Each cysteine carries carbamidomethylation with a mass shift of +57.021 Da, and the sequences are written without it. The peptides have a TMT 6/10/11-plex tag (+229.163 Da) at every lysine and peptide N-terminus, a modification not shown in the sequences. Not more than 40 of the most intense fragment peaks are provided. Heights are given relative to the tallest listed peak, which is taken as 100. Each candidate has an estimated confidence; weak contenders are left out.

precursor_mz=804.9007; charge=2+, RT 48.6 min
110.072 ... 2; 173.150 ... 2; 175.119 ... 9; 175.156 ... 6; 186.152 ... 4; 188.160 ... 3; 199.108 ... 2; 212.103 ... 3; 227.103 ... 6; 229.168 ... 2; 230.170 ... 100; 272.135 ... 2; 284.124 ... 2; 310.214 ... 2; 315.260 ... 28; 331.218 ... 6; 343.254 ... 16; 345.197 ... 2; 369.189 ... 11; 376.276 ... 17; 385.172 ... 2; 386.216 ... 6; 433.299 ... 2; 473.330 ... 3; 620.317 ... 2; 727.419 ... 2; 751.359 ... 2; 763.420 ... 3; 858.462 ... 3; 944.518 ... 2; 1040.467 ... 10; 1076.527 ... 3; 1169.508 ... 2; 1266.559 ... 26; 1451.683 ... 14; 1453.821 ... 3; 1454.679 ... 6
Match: LPEGTMMSFPNR 99%
Modifications: only the fixed ones
Monoisotopic mass: 1607.8003 Da
Intensity explained: 71%
Bond coverage: 9 of 11
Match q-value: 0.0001
Taxon: Danio rerio
Observed mass: 1607.787 Da
Order taken from the database: G4-T5, P10-N11
Fragment ions: 175.119 y_1, 386.216 y_3, 620.317 y_5, 751.359 y_6, 1040.467 y_9, 1169.508 y_10, 1266.559 y_11, 343.254 b_1, 727.419 b_5, 858.462 b_6, 1076.527 b_8, 272.135 y_2-NH3, 369.189 y_3-NH3, 315.260 a_1, 284.124 int PEG, 385.172 int PEGT, 230.170 intact tag

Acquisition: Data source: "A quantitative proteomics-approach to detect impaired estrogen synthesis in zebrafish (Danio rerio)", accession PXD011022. Sample species: Danio rerio. Sample details: material: testis; time: 21 days exposure. The proteins underwent trypsin digestion. The experiment used Q Exactive as its mass spectrometer.